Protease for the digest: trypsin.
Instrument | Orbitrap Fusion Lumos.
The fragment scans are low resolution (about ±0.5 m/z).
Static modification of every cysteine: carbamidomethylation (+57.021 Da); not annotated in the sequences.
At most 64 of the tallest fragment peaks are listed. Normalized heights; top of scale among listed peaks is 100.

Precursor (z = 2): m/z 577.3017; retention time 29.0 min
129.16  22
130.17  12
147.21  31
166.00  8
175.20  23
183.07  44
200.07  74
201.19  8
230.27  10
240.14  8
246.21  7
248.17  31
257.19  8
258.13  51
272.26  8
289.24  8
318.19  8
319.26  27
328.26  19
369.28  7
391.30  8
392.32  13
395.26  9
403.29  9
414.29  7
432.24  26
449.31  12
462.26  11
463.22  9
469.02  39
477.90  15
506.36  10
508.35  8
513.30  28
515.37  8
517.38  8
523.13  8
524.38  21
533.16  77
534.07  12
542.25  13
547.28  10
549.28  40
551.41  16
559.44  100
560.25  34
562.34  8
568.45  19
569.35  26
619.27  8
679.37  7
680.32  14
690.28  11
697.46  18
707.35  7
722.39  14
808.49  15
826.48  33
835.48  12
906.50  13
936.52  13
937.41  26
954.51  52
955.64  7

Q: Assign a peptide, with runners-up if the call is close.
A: AQQEQHLATK (prob. 0.99)

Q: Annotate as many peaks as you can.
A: 147.21: y1 | 248.17: y2 | 319.26: y3 | 432.24: y4 | 569.35: y5 | 697.46: y6 | 826.48: y7 | 954.51: y8 | 477.90: y8++ | 200.07: b2 | 328.26: b3 | 722.39: b6 | 835.48: b7 | 906.50: b8 | 129.16: y1-H2O | 414.29: y4-H2O | 679.37: y6-H2O | 808.49: y7-H2O | 936.52: y8-H2O | 183.07: b2-NH3 | 568.45: p-H2O++ | 955.64: y8 isotope